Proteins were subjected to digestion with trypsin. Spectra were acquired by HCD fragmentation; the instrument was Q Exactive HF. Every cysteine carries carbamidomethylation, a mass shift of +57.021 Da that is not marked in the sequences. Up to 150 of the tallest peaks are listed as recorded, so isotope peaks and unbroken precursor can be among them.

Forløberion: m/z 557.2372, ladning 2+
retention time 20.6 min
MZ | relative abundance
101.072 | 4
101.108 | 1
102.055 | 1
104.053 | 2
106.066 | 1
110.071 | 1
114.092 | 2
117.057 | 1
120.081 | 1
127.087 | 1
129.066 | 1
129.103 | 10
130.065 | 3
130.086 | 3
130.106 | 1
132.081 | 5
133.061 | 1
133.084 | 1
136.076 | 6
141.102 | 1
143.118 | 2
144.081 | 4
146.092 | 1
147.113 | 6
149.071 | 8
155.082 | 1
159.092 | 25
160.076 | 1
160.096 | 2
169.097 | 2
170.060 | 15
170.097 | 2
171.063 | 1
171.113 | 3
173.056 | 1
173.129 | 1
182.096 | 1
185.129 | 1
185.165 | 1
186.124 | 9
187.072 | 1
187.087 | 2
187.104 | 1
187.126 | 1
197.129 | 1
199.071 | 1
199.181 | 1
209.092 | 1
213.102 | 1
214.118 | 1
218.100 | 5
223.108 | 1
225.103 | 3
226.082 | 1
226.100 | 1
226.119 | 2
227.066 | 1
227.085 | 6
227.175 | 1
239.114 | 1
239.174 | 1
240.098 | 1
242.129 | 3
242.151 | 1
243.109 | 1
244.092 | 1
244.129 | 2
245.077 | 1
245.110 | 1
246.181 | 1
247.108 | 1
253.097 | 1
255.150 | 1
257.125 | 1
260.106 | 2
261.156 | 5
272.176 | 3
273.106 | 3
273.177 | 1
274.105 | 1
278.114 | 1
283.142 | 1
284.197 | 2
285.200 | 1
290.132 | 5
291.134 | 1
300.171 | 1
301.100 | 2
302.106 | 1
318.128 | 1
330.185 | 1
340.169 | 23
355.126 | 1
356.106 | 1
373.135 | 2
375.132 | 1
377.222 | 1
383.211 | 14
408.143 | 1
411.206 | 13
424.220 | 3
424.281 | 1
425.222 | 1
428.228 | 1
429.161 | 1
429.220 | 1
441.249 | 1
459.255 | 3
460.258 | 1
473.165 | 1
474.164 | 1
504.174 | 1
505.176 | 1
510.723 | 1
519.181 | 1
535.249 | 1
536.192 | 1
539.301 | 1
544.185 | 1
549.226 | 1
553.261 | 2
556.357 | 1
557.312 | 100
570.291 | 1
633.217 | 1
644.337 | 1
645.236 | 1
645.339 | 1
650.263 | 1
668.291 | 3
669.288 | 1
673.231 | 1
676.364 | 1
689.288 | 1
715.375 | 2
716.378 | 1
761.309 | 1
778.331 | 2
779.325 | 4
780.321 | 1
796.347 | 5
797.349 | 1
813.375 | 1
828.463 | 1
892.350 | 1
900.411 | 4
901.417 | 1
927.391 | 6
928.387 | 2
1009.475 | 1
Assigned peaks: 147.113 y1, 261.156 y2, 424.220 y3, 553.261 y4, 668.291 y5, 796.347 y6, 927.391 y7, 318.128 b2, 129.103 y1-H2O, 130.086 y1-NH3, 244.129 y2-NH3, 535.249 y4-H2O, 778.331 y6-H2O, 779.325 y6-NH3, 429.161 b3-NH3, 544.185 b4-NH3, 673.231 b5-NH3, 290.132 a2, 355.126 int QDE-H2O, 373.135 int QDE, 375.132 int MQD, 408.143 int DEY, 504.174 int MQDE, 101.072 imm(Q), 101.108 imm(K), 102.055 imm(E), 104.053 imm(M), 136.076 imm(Y), 159.092 imm(W), 130.106 y1-H2O M+1, 160.096 imm(W) M+1, 291.134 a2 M+1, 425.222 y3 M+1, 505.176 int MQDE M+1, 669.288 y5 M+1, 780.321 y6-NH3 M+1, 797.349 y6 M+1, 928.387 y7 M+1
ID: WMQDEYNK
Confidence in the match: confident
Runners-up: none
Modifications: none | Theoretical neutral mass: 1112.4597 Da | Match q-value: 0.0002 | Specificity: one end was not made by the enzyme